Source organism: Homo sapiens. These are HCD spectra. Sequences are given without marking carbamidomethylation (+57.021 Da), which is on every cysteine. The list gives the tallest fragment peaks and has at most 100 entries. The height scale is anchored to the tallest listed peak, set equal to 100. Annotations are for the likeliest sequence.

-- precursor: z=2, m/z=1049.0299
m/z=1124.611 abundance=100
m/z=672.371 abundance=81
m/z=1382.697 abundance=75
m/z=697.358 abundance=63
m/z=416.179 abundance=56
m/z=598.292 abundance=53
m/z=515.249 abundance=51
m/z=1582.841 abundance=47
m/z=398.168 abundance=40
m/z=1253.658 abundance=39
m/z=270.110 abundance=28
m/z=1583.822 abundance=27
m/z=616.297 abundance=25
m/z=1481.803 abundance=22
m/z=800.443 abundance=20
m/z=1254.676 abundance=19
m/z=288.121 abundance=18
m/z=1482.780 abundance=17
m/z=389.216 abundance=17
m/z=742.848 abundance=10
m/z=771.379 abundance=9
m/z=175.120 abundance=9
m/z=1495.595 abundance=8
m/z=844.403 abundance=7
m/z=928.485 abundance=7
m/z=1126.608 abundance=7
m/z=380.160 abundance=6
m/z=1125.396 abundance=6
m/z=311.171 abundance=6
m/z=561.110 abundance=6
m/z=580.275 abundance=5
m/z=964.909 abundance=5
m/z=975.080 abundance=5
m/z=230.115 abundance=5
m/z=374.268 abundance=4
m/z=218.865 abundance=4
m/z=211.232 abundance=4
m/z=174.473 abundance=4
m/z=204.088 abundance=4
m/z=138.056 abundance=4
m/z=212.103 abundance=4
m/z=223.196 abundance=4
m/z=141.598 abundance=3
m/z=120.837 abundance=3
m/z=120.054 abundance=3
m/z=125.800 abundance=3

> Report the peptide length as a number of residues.
19 amino acid residues.

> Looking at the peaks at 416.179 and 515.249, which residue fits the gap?
A gap of 99.070 fits valine (V), residue mass 99.068.

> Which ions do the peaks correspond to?
175.12: y1 +R, 389.22: y3 +VD, 672.37: y6 +PSV, 928.49: y8 +QQ, 1124.61: y10 +PV, 1253.66: y11 +E, 1382.70: y12 +E, 288.12: b3 +[Acetyl]-GST, 416.18: b4 +Q, 515.25: b5 +V, 616.30: b6 +T, 844.40: b8 +VE, 270.11: b3-H2O, 398.17: b4-H2O, 598.29: b6-H2O, 697.36: b7-H2O, 212.10: int. TQ-H2O, 230.12: int. TQ

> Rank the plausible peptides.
{"[Acetyl]-GSTQVTVEEPVQQPSVVDR": "99%"}

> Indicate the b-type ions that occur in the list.
b3, b4, b5, b6 and b8.

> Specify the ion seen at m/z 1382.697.
m/z 1382.697 is assigned as y12, that is, the last 12 residues (EEPVQQPSVVDR), charge 1+.

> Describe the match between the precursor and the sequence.
m/z calculated: 1049.0266. Resulting error: +3.2 ppm.